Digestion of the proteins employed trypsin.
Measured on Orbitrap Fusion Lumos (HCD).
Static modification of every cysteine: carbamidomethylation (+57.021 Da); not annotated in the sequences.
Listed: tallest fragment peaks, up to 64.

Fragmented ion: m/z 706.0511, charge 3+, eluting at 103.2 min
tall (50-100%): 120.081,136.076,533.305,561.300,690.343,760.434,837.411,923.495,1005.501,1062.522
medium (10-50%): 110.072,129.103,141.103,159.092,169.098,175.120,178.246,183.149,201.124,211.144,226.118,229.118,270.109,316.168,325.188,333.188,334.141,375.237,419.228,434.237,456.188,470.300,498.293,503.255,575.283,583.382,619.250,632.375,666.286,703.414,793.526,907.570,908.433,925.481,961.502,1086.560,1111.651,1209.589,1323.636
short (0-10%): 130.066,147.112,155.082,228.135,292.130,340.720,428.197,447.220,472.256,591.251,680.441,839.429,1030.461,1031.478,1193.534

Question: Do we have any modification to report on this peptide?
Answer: No reportable modification.

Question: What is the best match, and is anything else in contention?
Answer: IKLDLPINFGPAFEGESIR (almost certain)

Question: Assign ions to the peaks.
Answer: 1005.501 -> y9; 120.081 -> immonium F; 837.411 -> y7; 561.300 -> y5; 1062.522 -> y10; 690.343 -> y6; 334.141 -> int. FEG; 175.120 -> y1; 325.188 -> int. PIN; 503.255 -> y9²⁺; 583.382 -> b5; 470.300 -> b4; 907.570 -> b8; 183.149 -> int. LP-CO; 316.168 -> int. PAF; 169.098 -> int. PA; 201.124 -> int. SI; 1209.589 -> y11; 1111.651 -> b10; 141.103 -> int. PA-CO; 375.237 -> y3; 1323.636 -> y12; 211.144 -> int. LP; 226.118 -> int. GPA; 229.118 -> int. LD; 793.526 -> b7; 155.082 -> int. GP; 680.441 -> b6; 228.135 -> int. IN; 472.256 -> int. PINF; 340.720 -> b6²⁺

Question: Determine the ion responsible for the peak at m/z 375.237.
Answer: The peak at m/z 375.237 comes from y3, that is, the last 3 residues (SIR), charge 1+.

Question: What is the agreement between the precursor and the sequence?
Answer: A theoretical m/z of 706.0528 puts the error at -2.3 ppm.